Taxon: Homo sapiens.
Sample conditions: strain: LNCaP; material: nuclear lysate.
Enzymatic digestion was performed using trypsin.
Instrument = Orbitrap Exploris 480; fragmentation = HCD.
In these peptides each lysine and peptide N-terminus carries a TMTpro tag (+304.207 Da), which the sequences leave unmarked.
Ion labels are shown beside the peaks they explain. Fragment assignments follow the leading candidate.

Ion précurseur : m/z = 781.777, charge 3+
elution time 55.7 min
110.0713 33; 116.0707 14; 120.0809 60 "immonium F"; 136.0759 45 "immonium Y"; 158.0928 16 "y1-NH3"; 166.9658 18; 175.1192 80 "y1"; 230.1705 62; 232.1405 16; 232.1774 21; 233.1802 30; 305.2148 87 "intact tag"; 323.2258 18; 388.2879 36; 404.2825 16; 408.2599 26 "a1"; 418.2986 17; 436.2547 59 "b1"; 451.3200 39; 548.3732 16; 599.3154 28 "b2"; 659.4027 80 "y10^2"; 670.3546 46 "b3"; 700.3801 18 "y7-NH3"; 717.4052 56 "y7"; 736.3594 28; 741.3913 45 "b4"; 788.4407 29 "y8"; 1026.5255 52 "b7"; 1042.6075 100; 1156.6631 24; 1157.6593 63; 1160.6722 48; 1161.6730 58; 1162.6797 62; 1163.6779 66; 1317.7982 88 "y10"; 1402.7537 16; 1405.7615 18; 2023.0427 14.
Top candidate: MYAALGDPKAPGLGAFR (0.99)
Cleavages seen: 8 of 16 | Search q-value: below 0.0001 | Protein match: DNA-dependent protein kinase catalytic subunit (PRKDC, P78527) | Location: 3613-3629 | Measured neutral mass: 2342.309 Da | Stretches of unproven order: L5-D7, P8-K9, P11-F16